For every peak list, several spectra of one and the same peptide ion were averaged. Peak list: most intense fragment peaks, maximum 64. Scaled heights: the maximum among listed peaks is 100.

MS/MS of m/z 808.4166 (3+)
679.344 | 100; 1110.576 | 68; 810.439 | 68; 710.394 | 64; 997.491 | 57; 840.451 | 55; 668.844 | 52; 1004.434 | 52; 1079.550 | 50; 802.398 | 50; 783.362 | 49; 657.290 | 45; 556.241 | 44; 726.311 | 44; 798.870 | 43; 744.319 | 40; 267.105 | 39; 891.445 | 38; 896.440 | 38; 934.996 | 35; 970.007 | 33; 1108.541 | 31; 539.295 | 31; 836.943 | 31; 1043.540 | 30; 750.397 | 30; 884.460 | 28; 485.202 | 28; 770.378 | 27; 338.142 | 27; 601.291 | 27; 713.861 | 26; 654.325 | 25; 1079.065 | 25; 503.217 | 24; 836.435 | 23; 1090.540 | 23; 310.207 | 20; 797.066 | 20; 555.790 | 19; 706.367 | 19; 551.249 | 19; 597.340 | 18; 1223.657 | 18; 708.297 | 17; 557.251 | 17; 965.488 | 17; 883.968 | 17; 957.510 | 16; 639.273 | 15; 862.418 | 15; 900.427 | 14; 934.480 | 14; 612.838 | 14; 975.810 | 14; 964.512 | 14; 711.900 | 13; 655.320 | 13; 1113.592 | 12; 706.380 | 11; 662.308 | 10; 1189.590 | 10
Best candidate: EHAFATSPYPVILTLEDHLNR
Confidence: very strong
Intensity explained: 58%; Bonds covered: 15 of 20
Explained peaks: 267.105 b2, 310.207 internal PVI, 338.142 b3, 485.202 b4, 539.295 y4, 551.249 b10(2+), 555.790 y9(2+), 556.241 b5, 557.251 b5 13C, 639.273 b6-H2O, 654.325 y5, 655.320 y5 13C, 657.290 b6, 710.394 y12(2+), 713.861 b13(2+), 726.311 b7-H2O, 744.319 b7, 783.362 y6, 802.398 precursor-H2O(3+), 840.451 y14(2+), 883.968 y15(2+), 884.460 y15(2+) 13C, 896.440 y7, 934.480 y16(2+), 970.007 y17(2+), 997.491 y8, 1004.434 b9, 1043.540 y18(2+), 1079.065 y19(2+), 1079.550 y19(2+) 13C, 1110.576 y9, 1223.657 y10

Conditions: The biological material was derived from Zea mays. How were the ions fragmented? By CID.